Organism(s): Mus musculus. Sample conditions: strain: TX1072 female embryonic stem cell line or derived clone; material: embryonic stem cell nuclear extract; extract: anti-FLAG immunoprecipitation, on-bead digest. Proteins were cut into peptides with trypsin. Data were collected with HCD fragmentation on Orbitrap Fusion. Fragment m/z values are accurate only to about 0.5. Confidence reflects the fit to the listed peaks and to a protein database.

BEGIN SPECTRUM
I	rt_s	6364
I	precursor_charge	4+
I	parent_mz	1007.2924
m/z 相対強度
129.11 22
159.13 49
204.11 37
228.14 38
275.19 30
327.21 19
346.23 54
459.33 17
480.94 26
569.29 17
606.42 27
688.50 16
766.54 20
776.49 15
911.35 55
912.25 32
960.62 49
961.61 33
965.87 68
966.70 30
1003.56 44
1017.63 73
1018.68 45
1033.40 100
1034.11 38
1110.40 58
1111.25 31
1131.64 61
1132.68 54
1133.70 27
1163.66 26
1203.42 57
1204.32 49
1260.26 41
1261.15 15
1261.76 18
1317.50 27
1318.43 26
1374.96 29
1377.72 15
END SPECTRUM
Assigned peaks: 204.11 y2+ +GK, 275.19 y3+ +A, 346.23 y4+ +A, 459.33 y5+ +I, 606.42 y6+ +F, 776.49 y8+ +GL, 960.62 y10+ +PS, 480.94 y10++, 1017.63 y11+ +G, 1131.64 y12+ +N, 228.14 b2+ +LN, 327.21 b3+ +V, 766.54 b7+, 1377.72 b14+, 911.35 b17++ +WKE, 1033.40 b19++ +PF, 1110.40 b21++ +PG, 1203.42 b22++ +W, 1317.50 b24++ +ID, 965.87 b26+++ +NF, 1003.56 b27+++ +N, 129.11 y1-H2O+, 1261.76 y13-NH3+, 159.13 imm(W), 961.61 y10+ isotope, 1018.68 y11+ isotope, 1132.68 y12+ isotope
Ranking: {"LNVAIVRPSIVGASWKEPFPGWIDNFNGPSGLFIAAGK via the M+1 peak": "85%"}
Modified residues: none | Theoretical neutral mass: 4024.1363 Da | Cleavages seen: 18 of 37 | Organism: Mus musculus | Neutral mass: 4025.140 Da (M+1 peak)